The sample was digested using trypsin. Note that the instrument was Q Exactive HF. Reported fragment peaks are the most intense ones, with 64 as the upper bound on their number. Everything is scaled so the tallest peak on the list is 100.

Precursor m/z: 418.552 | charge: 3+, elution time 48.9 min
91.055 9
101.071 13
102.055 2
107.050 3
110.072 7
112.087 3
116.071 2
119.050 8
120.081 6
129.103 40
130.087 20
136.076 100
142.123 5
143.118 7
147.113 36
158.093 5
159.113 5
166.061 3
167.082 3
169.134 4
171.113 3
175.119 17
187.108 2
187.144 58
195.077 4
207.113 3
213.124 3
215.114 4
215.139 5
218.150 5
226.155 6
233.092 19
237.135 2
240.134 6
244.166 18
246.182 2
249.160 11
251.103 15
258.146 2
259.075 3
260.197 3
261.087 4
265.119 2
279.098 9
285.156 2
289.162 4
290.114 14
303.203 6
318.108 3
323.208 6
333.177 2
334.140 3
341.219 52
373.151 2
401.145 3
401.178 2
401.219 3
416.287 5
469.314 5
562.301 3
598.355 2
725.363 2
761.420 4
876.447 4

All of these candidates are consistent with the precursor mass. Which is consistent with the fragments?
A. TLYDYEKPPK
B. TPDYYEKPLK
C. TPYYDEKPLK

Answer: A
Ion types: b and y; matched: 9 for A, 2 for B and 2 for C.

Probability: 99%
Fragment ions: 102.055 immonium E | 129.103 y1-H2O | 130.087 y1-NH3 | 136.076 immonium Y | 147.113 y1 | 171.113 y3++ | 187.144 a2 | 215.139 b2 | 226.155 y2-H2O | 240.134 internal-EK-H2O | 244.166 y2 | 251.103 internal-YD-CO | 258.146 internal-EK | 279.098 internal-YD | 323.208 y3-H2O | 341.219 y3 | 469.314 y4 | 598.355 y5 | 761.420 y6 | 876.447 y7